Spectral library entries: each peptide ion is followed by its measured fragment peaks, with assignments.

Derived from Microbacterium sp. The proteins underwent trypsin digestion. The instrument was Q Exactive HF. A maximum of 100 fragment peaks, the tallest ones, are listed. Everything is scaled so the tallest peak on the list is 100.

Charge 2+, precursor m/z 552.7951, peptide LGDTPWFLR
    86.09 , 4
    86.10 , 100 "imm. L/I"
    86.10 , 5
    157.13 , 11
    171.11 , 12 "b2"
    175.12 , 14 "y1"
    274.10 , 4 "internal GDT"
    286.14 , 12 "b3"
    435.27 , 6 "y3"
    621.35 , 6 "y4"
    718.40 , 43 "y5"
    819.45 , 6 "y6"
    934.47 , 4
    991.50 , 16 "y8"
Match probability: 99%

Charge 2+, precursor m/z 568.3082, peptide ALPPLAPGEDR
    86.10 , 73 "imm. L/I"
    110.07 , 9
    120.08 , 25
    126.05 , 9
    129.10 , 10
    157.13 , 43 "a2"
    175.12 , 53 "y1"
    183.15 , 36 "internal LP-CO"
    185.13 , 11 "b2"
    195.11 , 10 "internal PP"
    211.14 , 33 "internal LP"
    282.18 , 39 "b3"
    290.15 , 30 "y2"
    302.53 , 11
    308.20 , 9 "internal LPP"
    379.23 , 26 "b4"
    427.72 , 8 "y8^2+"
    476.25 , 31 "y9^2+"
    573.26 , 66 "y5"
    644.30 , 57 "y6"
    757.38 , 38 "y7"
    854.44 , 100 "y8"
    951.48 , 32 "y9"
Match probability: 99%